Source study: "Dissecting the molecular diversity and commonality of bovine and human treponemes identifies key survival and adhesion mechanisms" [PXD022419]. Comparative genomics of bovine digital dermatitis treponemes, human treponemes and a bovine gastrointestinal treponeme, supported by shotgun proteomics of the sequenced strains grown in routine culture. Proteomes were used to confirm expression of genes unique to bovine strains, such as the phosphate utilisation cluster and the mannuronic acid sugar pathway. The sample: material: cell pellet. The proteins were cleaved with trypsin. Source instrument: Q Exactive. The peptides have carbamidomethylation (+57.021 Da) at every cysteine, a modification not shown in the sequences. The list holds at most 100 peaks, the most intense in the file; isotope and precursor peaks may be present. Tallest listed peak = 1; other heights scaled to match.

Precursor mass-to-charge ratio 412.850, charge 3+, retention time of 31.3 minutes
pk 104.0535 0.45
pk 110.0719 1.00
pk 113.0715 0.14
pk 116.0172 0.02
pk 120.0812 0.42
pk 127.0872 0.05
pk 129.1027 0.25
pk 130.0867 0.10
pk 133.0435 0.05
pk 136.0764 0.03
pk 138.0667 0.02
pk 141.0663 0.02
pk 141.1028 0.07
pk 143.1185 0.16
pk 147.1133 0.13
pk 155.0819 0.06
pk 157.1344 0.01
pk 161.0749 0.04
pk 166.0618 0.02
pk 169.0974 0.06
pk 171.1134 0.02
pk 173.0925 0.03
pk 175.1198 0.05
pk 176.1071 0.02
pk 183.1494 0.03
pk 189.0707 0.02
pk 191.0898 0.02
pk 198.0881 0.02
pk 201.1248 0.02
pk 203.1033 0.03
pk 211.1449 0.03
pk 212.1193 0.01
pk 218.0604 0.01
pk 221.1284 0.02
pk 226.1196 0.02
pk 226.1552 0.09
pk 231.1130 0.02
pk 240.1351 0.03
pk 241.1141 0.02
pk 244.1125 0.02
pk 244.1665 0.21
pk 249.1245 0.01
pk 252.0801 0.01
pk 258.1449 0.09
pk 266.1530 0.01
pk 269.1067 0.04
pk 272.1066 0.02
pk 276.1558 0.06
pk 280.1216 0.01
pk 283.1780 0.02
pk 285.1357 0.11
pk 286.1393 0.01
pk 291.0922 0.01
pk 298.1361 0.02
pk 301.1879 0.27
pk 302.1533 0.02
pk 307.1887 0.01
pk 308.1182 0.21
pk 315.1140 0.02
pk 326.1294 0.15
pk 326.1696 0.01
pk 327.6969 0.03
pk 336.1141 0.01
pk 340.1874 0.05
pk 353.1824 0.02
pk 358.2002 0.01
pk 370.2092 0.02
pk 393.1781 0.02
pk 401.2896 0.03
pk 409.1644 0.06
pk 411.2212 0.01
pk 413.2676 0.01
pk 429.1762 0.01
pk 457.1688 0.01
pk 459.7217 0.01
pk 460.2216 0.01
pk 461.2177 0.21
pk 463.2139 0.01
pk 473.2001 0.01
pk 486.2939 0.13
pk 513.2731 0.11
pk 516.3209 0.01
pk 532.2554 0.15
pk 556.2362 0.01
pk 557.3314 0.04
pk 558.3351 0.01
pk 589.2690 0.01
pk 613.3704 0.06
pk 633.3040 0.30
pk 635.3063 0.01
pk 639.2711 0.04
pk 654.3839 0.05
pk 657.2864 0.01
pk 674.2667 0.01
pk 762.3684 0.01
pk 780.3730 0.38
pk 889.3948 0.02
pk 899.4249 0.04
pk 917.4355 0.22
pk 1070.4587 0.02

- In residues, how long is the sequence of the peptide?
  Length: 11 residues.

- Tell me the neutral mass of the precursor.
  It comes to 1235.528 Da, via (m/z − 1.00728) × 3.

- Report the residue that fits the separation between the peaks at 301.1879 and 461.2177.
  That is a gap of 160.0298, so it matches cysteine (C) with carbamidomethylation (residue mass 160.0306).

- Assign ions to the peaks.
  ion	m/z
imm. M	104.0535
imm. H	110.0719
imm. F	120.0812
int. GP-CO	127.0872
y1-H2O	129.1027
y1-NH3	130.0867
imm. C(cam)	133.0435
y1	147.1133
int. GP	155.0819
a2	161.0749
int. TA	173.0925
b2	189.0707
int. CG	218.0604
int. FT-CO	221.1284
y2-H2O	226.1552
y4++	231.1130
int. MH-CO	241.1141
y2	244.1665
int. FT	249.1245
int. MH	269.1067
y3-H2O	283.1780
int. HF	285.1357
int. HF 13C	286.1393
y3	301.1879
int. CGP	315.1140
int. GMH	326.1294
a4	429.1762
b4	457.1688
y4	461.2177
int. GMHF	473.2001
y5	532.2554
y6	633.3040
y7-H2O	762.3684
y7	780.3730
y8-H2O	899.4249
y8	917.4355

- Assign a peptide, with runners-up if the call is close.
  #1 MGMHFTACGPK: 99%

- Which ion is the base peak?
  The identity of the m/z 110.0719 peak is imm. H: the immonium ion of histidine.

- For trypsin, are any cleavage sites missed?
  Missed sites: 0.

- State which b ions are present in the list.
  b2 and b4.

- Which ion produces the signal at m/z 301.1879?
  The peak at m/z 301.1879 is the ion y3, which here means the last 3 residues (GPK), charge 1+.